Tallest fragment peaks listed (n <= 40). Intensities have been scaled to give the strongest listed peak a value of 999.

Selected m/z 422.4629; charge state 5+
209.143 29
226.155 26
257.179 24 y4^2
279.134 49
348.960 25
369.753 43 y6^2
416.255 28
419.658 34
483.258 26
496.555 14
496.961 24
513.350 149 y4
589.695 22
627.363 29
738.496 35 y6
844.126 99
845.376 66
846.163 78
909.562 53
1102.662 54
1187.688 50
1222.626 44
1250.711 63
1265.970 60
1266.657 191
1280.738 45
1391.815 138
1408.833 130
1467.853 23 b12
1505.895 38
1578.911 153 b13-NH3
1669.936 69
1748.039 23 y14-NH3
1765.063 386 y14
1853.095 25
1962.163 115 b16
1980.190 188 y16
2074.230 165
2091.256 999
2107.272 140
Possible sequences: {"KSKPERKEKKMPKPRLK": "90%"}
Modifications: none; Formula: C93H170N30O23S; Precursor error: +0.3 ppm; Explained intensity: 29%; Bonds covered: 6 of 16; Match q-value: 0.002; Source protein: Nuclear ubiquitous casein and cyclin-dependent kinase substrate 1 (NUCKS1, Q9H1E3); Position in protein: 159-175; Protein's organism: Homo sapiens; Observed mass: 2107.278 Da

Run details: This sample is of Homo sapiens origin. Conditions of this sample: material: lung tumor tissue; clinical group: non-small cell lung carcinoma; extract: MHC class I immunoprecipitation (W6/32), eluted peptides. Digestion: none; peptides measured without protease treatment. Measurements were performed with orbitrap as the instrument.